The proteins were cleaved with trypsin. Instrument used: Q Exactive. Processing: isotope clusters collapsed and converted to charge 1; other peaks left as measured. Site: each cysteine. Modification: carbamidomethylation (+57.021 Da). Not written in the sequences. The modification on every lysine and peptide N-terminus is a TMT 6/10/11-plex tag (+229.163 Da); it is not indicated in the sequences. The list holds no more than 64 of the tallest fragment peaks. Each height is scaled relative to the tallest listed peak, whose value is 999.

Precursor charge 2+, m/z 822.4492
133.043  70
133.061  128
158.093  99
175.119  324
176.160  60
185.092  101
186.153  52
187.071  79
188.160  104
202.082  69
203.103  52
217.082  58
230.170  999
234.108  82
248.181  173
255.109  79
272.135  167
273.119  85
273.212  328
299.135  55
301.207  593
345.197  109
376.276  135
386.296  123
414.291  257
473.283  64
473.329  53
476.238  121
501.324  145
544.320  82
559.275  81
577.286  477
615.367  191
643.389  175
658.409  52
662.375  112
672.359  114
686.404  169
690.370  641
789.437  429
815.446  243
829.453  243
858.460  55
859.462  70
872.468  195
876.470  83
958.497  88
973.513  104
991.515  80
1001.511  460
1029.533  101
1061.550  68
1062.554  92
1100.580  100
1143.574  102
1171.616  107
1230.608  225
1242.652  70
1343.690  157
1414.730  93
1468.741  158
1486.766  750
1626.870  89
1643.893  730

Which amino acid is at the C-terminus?
Arginine, R.

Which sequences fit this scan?
ALSNAEGEVAALNR, probability 99%

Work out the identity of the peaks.
y1-NH3 (158.093) | y1 (175.119) | int EG (187.071) | int SN (202.082) | cleaved tag (230.170) | int SNA-H2O (255.109) | y2-NH3 (272.135) | int SNA (273.119) | a1 (273.212) | b1 (301.207) | a2 (386.296) | b2 (414.291) | y4 (473.283) | a3 (473.329) | b3 (501.324) | y5 (544.320) | b4 (615.367) | y6 (643.389) | a5 (658.409) | b5 (686.404) | b6 (815.446) | y8 (829.453) | b7 (872.468) | y9 (958.497) | a8 (973.513) | b8 (1001.511) | y10 (1029.533) | b9 (1100.580) | y11 (1143.574) | b10 (1171.616) | y12 (1230.608) | b11 (1242.652) | y13 (1343.690) | parent (1643.893)

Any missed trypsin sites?
None were missed.

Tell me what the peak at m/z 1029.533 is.
The identity of the m/z 1029.533 peak is y10: the last 10 residues (AEGEVAALNR), charge 1+.

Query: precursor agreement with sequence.
Theoretical m/z = 822.4493, thus error = -0.2 ppm.